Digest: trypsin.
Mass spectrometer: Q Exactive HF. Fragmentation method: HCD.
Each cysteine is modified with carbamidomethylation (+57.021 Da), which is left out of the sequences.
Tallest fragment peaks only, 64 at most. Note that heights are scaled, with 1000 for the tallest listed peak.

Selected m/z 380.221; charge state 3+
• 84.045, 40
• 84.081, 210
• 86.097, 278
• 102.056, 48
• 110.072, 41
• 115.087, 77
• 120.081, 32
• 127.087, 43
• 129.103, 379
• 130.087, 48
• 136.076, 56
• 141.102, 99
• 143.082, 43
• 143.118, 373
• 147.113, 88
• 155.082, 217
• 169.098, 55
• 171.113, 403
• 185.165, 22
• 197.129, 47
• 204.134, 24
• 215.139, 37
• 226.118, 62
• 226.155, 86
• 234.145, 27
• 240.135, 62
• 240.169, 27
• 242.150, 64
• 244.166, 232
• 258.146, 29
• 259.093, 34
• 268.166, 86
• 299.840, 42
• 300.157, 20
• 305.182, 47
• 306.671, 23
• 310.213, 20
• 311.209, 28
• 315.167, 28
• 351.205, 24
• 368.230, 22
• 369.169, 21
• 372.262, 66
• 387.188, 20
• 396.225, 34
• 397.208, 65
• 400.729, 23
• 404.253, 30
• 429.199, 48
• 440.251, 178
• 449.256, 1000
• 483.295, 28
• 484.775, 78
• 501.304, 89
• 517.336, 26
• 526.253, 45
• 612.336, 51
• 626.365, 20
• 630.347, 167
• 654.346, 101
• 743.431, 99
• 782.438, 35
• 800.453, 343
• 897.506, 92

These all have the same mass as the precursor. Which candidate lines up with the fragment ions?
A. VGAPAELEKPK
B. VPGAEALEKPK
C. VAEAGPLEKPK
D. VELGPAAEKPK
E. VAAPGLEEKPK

(E)

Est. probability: 0.99
Peak assignments: 84.045 [immonium E-H2O], 84.081 [immonium K-NH3], 86.097 [immonium L/I], 102.056 [immonium E], 115.087 [int. AA-CO], 127.087 [int. PG-CO], 129.103 [y1-H2O], 130.087 [y1-NH3], 141.102 [int. AP-CO], 143.082 [int. AA], 143.118 [a2], 147.113 [y1], 155.082 [int. PG], 169.098 [int. AP], 171.113 [b2], 226.118 [int. APG], 226.155 [y2-H2O], 240.135 [int. AAP], 242.150 [b3], 244.166 [y2], 258.146 [int. EK], 259.093 [int. EE], 268.166 [int. PGL], 299.840 [y8+++], 300.157 [int. GLE], 306.671 [y5-H2O++], 368.230 [a5], 372.262 [y3], 387.188 [int. EEK], 396.225 [b5], 397.208 [int. PGLE], 400.729 [y7++], 429.199 [int. GLEE], 440.251 [y8-H2O++], 449.256 [y8++], 483.295 [y4-H2O], 484.775 [y9++], 501.304 [y4], 526.253 [int. PGLEE], 612.336 [y5-H2O], 630.347 [y5], 654.346 [int. PGLEEK], 743.431 [y6], 782.438 [y7-H2O], 800.453 [y7], 897.506 [y8]